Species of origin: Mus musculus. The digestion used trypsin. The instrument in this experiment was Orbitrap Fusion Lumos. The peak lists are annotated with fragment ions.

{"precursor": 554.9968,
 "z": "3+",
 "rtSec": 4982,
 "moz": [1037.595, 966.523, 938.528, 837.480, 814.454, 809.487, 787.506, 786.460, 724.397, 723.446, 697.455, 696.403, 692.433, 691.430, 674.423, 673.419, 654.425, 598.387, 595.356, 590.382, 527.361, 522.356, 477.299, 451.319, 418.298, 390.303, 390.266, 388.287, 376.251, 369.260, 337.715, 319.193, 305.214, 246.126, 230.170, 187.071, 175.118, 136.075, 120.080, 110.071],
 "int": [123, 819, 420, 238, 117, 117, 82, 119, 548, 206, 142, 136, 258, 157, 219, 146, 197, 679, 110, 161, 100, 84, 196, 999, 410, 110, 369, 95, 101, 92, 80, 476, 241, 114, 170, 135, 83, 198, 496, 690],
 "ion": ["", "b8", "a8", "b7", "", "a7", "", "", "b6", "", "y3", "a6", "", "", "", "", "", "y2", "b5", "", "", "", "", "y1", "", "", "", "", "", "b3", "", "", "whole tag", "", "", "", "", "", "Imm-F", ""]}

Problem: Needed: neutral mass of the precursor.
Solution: 1661.969 Da, calculated as (m/z − 1.00728) × 3.

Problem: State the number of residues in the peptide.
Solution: 11 residues in total.

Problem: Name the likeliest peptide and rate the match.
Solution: VLRPEELEVFK(+304.21) [99%]

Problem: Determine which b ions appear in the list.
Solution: b3, b5, b6, b7 and b8.

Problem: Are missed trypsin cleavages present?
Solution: No.

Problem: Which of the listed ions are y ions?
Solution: y1, y2 and y3.